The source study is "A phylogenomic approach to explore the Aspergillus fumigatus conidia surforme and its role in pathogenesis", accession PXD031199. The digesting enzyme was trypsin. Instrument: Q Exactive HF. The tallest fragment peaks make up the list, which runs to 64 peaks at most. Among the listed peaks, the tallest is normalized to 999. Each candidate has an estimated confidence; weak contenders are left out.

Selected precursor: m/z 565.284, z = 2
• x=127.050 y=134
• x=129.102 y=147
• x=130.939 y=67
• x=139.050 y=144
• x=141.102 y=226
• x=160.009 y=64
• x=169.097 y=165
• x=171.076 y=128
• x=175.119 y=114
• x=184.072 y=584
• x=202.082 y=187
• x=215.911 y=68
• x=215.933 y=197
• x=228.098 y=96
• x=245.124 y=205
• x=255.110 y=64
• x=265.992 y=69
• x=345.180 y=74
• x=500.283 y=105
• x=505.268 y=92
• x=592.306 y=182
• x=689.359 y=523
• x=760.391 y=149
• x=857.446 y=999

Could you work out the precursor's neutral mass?
Using (m/z − 1.00728) × 2, the mass is 1128.553 Da.

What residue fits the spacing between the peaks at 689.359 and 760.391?
The two peaks differ by 71.032; this matches alanine (A), residue mass 71.037.

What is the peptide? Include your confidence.
- GSGAPAPSATGTR, probability 99%

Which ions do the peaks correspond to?
127.050	b2-18
141.102	internal AP-28
169.097	internal AP
175.119	y1
184.072	b3-18
202.082	b3
255.110	b4-18
345.180	y7^2
505.268	y5
592.306	y6
689.359	y7
760.391	y8
857.446	y9

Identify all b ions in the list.
b3.

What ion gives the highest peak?
Ion: y9. m/z: 857.446. Corresponds to the last 9 residues (PAPSATGTR), charge 1+.

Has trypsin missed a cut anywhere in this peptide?
It has none.

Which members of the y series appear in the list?
y1, y5, y6, y7, y8 and y9.